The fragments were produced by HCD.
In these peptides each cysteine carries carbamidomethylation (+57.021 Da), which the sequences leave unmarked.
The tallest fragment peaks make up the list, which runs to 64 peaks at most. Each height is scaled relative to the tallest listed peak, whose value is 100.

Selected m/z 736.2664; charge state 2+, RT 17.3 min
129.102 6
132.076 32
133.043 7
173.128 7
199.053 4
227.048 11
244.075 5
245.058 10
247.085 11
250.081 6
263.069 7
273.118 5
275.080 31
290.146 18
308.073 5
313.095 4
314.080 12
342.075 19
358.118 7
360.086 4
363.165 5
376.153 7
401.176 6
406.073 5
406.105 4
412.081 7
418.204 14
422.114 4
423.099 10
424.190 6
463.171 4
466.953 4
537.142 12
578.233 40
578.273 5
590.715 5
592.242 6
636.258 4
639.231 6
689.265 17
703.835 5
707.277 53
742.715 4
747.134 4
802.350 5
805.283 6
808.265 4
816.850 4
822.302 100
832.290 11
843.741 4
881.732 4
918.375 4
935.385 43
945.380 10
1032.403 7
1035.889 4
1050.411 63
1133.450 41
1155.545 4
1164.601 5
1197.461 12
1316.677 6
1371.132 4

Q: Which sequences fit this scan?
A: NCM(ox)DIDECQRD
Match confidence: almost certain, 99%

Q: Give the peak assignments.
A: 133.043 -> imm. C(cam), 247.085 -> a2, 263.069 -> internal-M(ox)D, 273.118 -> y2-NH3, 275.080 -> b2, 290.146 -> y2, 308.073 -> internal-CM(ox), 358.118 -> b3-CH4SO, 376.153 -> internal-M(ox)DI, 401.176 -> y3-NH3, 418.204 -> y3, 422.114 -> b3, 423.099 -> internal-CM(ox)D, 537.142 -> b4, 578.233 -> y4, 590.715 -> y9-NH3(2+), 689.265 -> y5-H2O, 707.277 -> y5, 805.283 -> y6-NH3, 822.302 -> y6, 935.385 -> y7, 1032.403 -> y8-H2O, 1050.411 -> y8, 1133.450 -> y9-CH4SO